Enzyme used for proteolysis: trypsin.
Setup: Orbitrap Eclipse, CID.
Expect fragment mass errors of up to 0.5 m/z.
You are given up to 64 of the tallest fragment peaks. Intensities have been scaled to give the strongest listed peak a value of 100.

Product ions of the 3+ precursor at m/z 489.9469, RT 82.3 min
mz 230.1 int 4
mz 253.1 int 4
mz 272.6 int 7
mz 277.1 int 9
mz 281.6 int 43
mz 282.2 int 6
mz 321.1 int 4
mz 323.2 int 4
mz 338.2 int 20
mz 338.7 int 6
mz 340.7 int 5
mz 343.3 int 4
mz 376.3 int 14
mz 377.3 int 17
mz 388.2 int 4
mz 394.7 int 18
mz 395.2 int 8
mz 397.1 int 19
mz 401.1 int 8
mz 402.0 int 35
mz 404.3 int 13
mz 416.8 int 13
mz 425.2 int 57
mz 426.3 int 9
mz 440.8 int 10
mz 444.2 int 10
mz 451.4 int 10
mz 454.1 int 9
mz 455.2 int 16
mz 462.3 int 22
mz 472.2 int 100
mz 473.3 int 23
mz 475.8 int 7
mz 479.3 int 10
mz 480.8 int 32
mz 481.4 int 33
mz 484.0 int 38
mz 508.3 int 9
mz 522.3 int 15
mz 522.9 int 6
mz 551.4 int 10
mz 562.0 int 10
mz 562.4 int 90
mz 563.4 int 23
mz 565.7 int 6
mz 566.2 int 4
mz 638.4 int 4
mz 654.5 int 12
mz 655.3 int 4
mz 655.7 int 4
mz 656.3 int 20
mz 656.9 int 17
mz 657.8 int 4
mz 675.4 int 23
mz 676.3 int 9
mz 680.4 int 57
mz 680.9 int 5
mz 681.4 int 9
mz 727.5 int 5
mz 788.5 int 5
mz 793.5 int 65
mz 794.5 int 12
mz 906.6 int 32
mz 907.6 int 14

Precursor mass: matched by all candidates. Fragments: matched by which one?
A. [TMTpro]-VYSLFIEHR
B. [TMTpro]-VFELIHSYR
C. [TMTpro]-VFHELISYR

B = [TMTpro]-VFELIHSYR.

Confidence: very strong, 99%
Peak labels:
y4-H2O++	272.6
y4++	281.6
y2-NH3+	321.1
y2+	338.2
y5++	338.7
a1+	376.3
y6++	394.7
b1+	404.3
y3+	425.2
y3+ M+1	426.3
b5++	454.1
precursor-H2O+++	484.0
b6++	522.3
b2+	551.4
y4+	562.4
y4+ M+1	563.4
b8-H2O++	638.4
y5+	675.4
y5+ M+1	676.3
b3+	680.4
y6+	788.5
b4+	793.5
b4+ M+1	794.5
b5+	906.6
b5+ M+1	907.6